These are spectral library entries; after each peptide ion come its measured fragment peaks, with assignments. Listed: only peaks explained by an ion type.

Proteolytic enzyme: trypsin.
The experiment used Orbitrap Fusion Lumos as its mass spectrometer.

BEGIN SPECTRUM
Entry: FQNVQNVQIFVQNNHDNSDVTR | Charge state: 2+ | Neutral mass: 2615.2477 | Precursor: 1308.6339
mz, Abund, Annotation
175.118, 0.07, y1
243.107, 0.10, QN internal
259.108, 0.12, b2-NH3
276.134, 0.30, b2
342.176, 0.25, QNV internal
375.234, 0.16, y3
390.177, 0.33, b3
489.245, 0.16, b4
691.333, 0.59, y6
813.396, 0.13, b7-NH3
943.415, 0.25, y8
1057.466, 0.13, y9
1171.510, 0.22, y10
1281.543, 0.20, y11-H2O
1299.562, 0.19, y11
1398.622, 0.30, y12
1545.685, 1.00, y13
1658.787, 0.29, y14
1769.799, 0.15, y15-NH3
1786.822, 0.27, y15
END SPECTRUM
How sure: secure

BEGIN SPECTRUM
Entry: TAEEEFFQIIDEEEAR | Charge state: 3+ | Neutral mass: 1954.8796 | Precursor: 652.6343
mz, Abund, Annotation
155.081, 0.02, b2-H2O
158.092, 0.03, y1-NH3
173.092, 0.05, b2
175.119, 0.08, y1
201.123, 0.13, ID-CO internal
229.119, 0.06, ID internal
241.082, 0.06, EE-H2O internal
242.150, 0.02, QI internal
245.076, 0.03, DE internal
246.156, 0.10, y2
259.093, 0.10, EE internal
276.135, 0.08, FQ internal
302.138, 0.03, b3
358.163, 0.02, IDE internal
370.124, 0.03, EEE-H2O internal
374.117, 0.03, DEE internal
375.199, 0.05, y3
388.137, 0.07, EEE internal
406.164, 0.05, EEF internal
413.172, 0.04, b4-H2O
423.206, 0.03, FFQ internal
431.182, 0.08, b4
504.240, 0.13, y4
542.210, 0.06, b5-H2O
560.226, 0.16, b5
615.271, 0.09, y5-H2O
633.284, 0.41, y5
679.294, 0.05, a6
689.276, 0.14, b6-H2O
707.292, 0.21, b6
730.307, 0.03, y6-H2O
748.311, 1.00, y6
836.353, 0.03, b7-H2O
854.353, 0.04, b7
861.394, 0.91, y7
964.415, 0.04, b8-H2O
974.480, 0.48, y8
982.418, 0.07, b8
1085.511, 0.09, y9-NH3
1102.543, 0.04, y9
END SPECTRUM
How sure: secure

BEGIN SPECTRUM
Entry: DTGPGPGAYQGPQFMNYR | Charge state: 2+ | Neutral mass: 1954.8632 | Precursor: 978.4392
mz, Abund, Annotation
175.119, 0.08, y1
199.071, 0.04, b2-H2O
212.103, 0.04, GPG internal
226.118, 0.12, PQ internal
256.092, 0.04, b3-H2O
283.140, 0.07, QGP internal
292.129, 0.02, YQ internal
309.155, 0.06, GPGP internal
321.156, 0.03, y2-NH3
338.182, 0.07, y2
373.188, 0.02, PQF internal
380.193, 0.07, PGPGA internal
389.181, 0.04, PGAY internal
410.166, 0.09, b5-H2O
420.189, 0.02, GAYQ internal
435.199, 0.04, y3-NH3
452.224, 0.09, y3
517.237, 0.05, PGAYQ internal
543.255, 0.04, PGPGAY internal
564.239, 0.05, b7-H2O
565.252, 0.02, y4-H2O
566.237, 0.02, y4-NH3
574.258, 0.03, PGAYQG internal
583.263, 0.16, y4
635.276, 0.04, b8-H2O
653.294, 0.03, b8
713.303, 0.02, y5-NH3
730.332, 0.12, y5
756.341, 0.03, y13-NH3++
798.338, 0.03, b9-H2O
841.362, 0.02, y6-NH3
858.392, 0.02, y6
938.415, 0.04, y7-NH3
955.437, 0.39, y7
995.436, 0.08, y8-NH3
1012.463, 1.00, y8
1123.494, 0.21, y9-NH3
1140.519, 0.58, y9
1286.568, 0.08, y10-NH3
1303.583, 0.78, y10
1374.610, 0.28, y11
1414.619, 0.04, y12-NH3
1431.640, 0.29, y12
1511.676, 0.04, y13-NH3
1528.692, 0.62, y13
1585.713, 0.38, y14
1682.763, 0.16, y15
1739.795, 0.02, y16
END SPECTRUM
How sure: secure

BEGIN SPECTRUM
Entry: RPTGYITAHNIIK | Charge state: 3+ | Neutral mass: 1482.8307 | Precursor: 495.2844
mz, Abund, Annotation
129.101, 0.21, y1-H2O
130.085, 0.14, y1-NH3
136.075, 0.29, imm(Y)
147.112, 0.26, y1
197.128, 0.03, IT-H2O internal
215.138, 0.03, IT internal
252.108, 0.10, HN internal
260.196, 0.07, y2
323.145, 0.05, AHN internal
365.192, 0.08, HNI internal
386.209, 0.04, b7-H2O++
412.229, 0.21, b4
424.194, 0.10, TAHN internal
436.229, 0.10, AHNI internal
487.323, 0.08, y4
547.297, 0.38, a5
575.293, 0.77, b5
624.382, 0.21, y5
660.381, 0.20, a6
688.376, 0.22, b6
695.421, 0.18, y6
771.411, 0.09, b7-H2O
789.422, 0.16, b7
796.467, 0.25, y7
842.452, 0.03, b8-H2O
860.462, 0.32, b8
969.524, 0.15, a9
997.525, 0.43, b9
1083.568, 0.13, a10
1111.563, 1.00, b10
1196.650, 0.10, a11
1224.645, 0.21, b11
END SPECTRUM
How sure: secure

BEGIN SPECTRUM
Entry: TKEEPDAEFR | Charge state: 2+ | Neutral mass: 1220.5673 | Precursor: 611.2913
mz, Abund, Annotation
175.119, 0.06, y1
212.139, 0.06, b2-H2O
213.087, 0.02, PD internal
213.123, 0.03, b2-NH3
230.149, 0.17, b2
240.134, 0.03, KE-H2O internal
258.144, 0.01, KE internal
259.092, 0.01, EE internal
284.125, 0.02, PDA internal
322.187, 0.17, y2
341.182, 0.06, b3-H2O
359.193, 0.12, b3
367.677, 0.01, y6++
369.176, 0.02, KEE-H2O internal
387.190, 0.02, KEE internal
413.167, 0.03, EPDA internal
451.229, 0.02, y3
470.226, 0.02, b4-H2O
488.236, 0.06, b4
522.267, 0.32, y4
552.256, 0.01, y9-NH3++
602.281, 0.02, precursor-H2O++
637.294, 0.04, y5
717.325, 0.03, y6-NH3
734.347, 0.91, y6
845.377, 0.07, y7-H2O
863.392, 0.41, y7
900.401, 0.01, b8
974.421, 0.17, y8-H2O
992.432, 1.00, y8
1120.525, 0.18, y9
END SPECTRUM
How sure: secure